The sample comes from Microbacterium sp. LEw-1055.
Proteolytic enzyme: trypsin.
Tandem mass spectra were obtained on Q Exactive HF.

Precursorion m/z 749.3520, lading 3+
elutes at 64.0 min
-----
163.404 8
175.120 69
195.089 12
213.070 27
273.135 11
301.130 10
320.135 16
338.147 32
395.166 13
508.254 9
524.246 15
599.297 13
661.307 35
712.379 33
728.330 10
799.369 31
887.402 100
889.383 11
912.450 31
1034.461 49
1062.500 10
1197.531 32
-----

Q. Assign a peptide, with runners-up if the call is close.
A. AEHGLGYAIHYFPEHAYDR (confident)

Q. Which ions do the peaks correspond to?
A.
175.12	y1
195.09	int(HG)
273.14	int(HY-CO)
301.13	int(HY)
320.14	b3-H2O
338.15	b3
395.17	b4
508.25	b5
524.25	y4
661.31	y5
728.33	b7
799.37	b8
887.40	y7
912.45	b9
1034.46	y8
1197.53	y9

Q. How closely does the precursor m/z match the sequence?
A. Theoretical m/z 749.3520; mass error 0.0 ppm.

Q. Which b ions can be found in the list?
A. b3, b4, b5, b7, b8 and b9.